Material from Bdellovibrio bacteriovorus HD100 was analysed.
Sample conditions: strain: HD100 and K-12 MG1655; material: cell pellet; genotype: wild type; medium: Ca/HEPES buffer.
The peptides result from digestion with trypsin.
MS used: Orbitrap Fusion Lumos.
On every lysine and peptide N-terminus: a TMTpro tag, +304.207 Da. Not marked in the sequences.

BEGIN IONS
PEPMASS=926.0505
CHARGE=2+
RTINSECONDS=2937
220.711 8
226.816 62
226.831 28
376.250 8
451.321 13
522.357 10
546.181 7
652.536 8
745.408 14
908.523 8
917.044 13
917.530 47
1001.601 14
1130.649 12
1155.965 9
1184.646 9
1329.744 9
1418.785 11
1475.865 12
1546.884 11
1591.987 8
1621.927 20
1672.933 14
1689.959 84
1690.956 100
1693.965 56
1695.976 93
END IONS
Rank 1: AIQIRDEAQAK, probability 0.99
Formula: C68[13C]14H141N19[15N]4O24
Calculated mass: 1850.0871 Da
Share of listed intensity explained: 21%
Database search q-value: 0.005
Protein match: Uncharacterized protein (Bd2697, Q6MJS2)
Location: 140-150
Taxon: Bdellovibrio bacteriovorus
Precursor neutral mass: 1850.086 Da
Ion assignments: b1 (376.250) | y1 (451.321) | y2 (522.357) | parent-H2O²⁺ (917.044) | parent-NH3²⁺ (917.530) | b6 (1001.601) | b7 (1130.649) | b8-NH3 (1184.646) | b9 (1329.744) | y10 (1475.865)